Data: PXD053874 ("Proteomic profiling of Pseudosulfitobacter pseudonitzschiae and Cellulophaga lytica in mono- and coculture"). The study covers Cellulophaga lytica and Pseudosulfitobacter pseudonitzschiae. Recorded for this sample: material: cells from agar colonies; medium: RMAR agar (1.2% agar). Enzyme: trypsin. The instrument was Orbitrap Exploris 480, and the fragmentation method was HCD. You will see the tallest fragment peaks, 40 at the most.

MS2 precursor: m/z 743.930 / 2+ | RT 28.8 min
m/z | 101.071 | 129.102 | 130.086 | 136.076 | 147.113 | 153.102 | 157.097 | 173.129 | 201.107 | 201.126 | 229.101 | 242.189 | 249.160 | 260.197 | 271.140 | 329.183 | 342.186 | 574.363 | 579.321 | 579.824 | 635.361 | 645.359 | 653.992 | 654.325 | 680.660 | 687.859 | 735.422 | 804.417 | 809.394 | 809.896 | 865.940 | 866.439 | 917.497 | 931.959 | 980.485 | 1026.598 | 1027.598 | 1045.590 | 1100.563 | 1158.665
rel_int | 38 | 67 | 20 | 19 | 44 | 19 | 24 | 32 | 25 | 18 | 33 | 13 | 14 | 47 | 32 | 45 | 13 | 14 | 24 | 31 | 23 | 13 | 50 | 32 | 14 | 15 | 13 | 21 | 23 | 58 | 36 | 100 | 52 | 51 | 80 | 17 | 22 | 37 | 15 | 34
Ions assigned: [(147.113, "y1 +K"), (260.197, "y2 +L"), (574.363, "y5 +VNT"), (804.417, "y7 +DD"), (917.497, "y8 +L"), (1045.590, "y9 +K"), (1158.665, "y10 +L"), (201.126, "b2 +SL"), (329.183, "b3 +Q"), (129.102, "y1-H2O"), (130.086, "y1-NH3"), (242.189, "y2-H2O"), (635.361, "y11-NH3(2+)"), (173.129, "a2"), (735.422, "prec-NH3(2+)"), (101.071, "immonium Q")]
Likeliest peptide: SLQLKLDDVNTLK
P(correct): 0.99
Runners-up: nothing close
Calculated monoisotopic mass: 1485.8403 Da
Matched intensity: 41%
Bond coverage: 8 of 12
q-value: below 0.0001
Protein: Multidrug ABC transporter ATP-binding protein (Celly_1892, F0RCL8)
Protein positions: 83-95
Protein's organism: Cellulophaga lytica
Neutral mass: 1485.845 Da
Stretches of unproven order: S1-L2, V9-T11